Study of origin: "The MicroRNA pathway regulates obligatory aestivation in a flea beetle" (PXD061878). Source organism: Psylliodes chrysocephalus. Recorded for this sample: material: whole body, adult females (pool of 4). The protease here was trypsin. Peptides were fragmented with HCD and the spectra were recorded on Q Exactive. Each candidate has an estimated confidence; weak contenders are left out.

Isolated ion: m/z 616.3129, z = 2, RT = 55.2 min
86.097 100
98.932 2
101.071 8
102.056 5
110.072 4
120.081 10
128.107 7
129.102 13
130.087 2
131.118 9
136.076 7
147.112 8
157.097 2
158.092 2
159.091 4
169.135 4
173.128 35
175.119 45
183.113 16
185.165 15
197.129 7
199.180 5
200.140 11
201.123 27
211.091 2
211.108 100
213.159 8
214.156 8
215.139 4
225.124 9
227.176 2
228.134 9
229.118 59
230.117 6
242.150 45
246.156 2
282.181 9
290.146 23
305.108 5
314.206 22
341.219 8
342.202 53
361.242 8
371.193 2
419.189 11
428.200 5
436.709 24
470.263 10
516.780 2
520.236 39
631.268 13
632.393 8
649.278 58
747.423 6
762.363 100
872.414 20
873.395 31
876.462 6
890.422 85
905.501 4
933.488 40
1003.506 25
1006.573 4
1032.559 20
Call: [+42.0106]-SVIQLETEDR - 0.99
PTMs: acetylation on the N-terminus
Elemental formula: C51H86N14O21
Backbone bonds with an ion: 8 of 9
Source protein: Farnesoic acid O-methyl transferase domain-containing protein (PSYICH_LOCUS7491, A0A9P0CVC4)
Organism: Psylliodes chrysocephalus
Observed mass: 1230.611 Da
Interpreted peaks: 86.10 -> imm L/I | 211.11 -> b2-H2O | 762.36 -> y6 | 890.42 -> y7 | 229.12 -> b2 | 649.28 -> y5 | 342.20 -> b3 | 175.12 -> y1 | 242.15 -> int(IQ) | 520.24 -> y4 | 873.40 -> y7-NH3 | 201.12 -> a2 | 1003.51 -> y8 | 436.71 -> y7-H2O 2+ | 290.15 -> y2 | 314.21 -> a3 | 872.41 -> y7-H2O | 185.17 -> int(VI-CO) | 631.27 -> y5-H2O | 419.19 -> y3 | 470.26 -> b4 | 214.16 -> int(IQ-CO) | 341.22 -> int(VIQ) | 213.16 -> int(VI) | 101.07 -> imm Q | 102.06 -> a1 | 371.19 -> int(QLE) | 158.09 -> y1-NH3